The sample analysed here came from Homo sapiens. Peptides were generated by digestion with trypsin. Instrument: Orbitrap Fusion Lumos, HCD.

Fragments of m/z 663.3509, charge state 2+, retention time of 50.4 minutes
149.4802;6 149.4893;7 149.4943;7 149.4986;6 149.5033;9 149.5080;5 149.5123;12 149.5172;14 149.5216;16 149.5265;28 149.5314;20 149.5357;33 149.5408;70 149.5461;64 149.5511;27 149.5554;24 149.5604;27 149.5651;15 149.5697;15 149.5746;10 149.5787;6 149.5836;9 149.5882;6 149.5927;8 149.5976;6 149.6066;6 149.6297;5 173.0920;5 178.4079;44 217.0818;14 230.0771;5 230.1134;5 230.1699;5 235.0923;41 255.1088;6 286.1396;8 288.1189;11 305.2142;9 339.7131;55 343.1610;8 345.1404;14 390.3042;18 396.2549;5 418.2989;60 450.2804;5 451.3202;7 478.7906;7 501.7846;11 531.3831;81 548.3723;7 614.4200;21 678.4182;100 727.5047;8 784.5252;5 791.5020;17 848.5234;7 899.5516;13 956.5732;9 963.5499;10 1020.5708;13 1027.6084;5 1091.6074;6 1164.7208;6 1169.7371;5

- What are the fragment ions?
  235.0923,y2 +TD
418.2989,b1 +[TMTpro]-I
531.3831,b2 +I
678.4182,b3 +M[Oxidation]
791.5020,b4 +I
848.5234,b5 +G
963.5499,b6 +D
1020.5708,b7 +G
1091.6074,b8 +A
217.0818,y2-18
288.1189,y3-18
345.1404,y4-18
614.4200,b3-64
727.5047,b4-64
784.5252,b5-64
899.5516,b6-64
956.5732,b7-64
1027.6084,b8-64
390.3042,a1
230.0771,GDG internal
230.1134,GAT internal
286.1396,IGD internal
343.1610,IGDG internal
305.2142,tag ion

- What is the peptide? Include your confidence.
  [TMTpro]-IIM[Oxidation]IGDGATD (prob. 99%)

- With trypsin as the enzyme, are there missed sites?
  No.

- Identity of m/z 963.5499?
  m/z 963.5499, ion b6, the first 6 residues (IIMIGD), charge 1+.